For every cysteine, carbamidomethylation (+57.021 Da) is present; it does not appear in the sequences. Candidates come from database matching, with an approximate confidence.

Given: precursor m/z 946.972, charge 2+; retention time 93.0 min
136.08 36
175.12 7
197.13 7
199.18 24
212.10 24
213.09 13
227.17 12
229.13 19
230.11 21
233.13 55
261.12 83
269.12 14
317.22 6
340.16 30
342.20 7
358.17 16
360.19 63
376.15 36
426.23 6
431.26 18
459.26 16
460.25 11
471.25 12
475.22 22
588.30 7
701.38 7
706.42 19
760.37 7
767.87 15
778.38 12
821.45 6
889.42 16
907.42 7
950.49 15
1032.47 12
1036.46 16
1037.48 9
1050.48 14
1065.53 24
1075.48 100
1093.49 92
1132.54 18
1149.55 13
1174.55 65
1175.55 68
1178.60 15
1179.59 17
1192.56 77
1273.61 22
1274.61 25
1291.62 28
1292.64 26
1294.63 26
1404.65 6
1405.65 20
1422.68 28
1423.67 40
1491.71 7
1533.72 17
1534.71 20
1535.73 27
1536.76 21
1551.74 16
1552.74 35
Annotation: 317.22 (y3); 431.26 (y4); 706.42 (y6); 821.45 (y7); 950.49 (y8); 1065.53 (y9); 1178.60 (y10); 1422.68 (y12); 1535.73 (y13); 230.11 (b3); 358.17 (b4); 471.25 (b5); 1404.65 (y12-H2O); 1405.65 (y12-NH3); 212.10 (b3-H2O); 340.16 (b4-H2O)
Top hit: AGTQIEDIDEDFKNGLK
Certainty: 90%
Chemical formula: C81H129N21O31
Calculated mass: 1891.9163 Da
Bond coverage: 10 of 16
Organism: Mytilus edulis

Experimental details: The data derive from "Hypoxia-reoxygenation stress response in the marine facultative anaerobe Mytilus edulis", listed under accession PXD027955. The sample material stems from Mytilus edulis. Conditions of this sample: material: digestive gland mitochondria; extract: phosphoprotein enrichment; treatment: normoxic control. Digestion protease: trypsin. Note that the instrument was Q Exactive.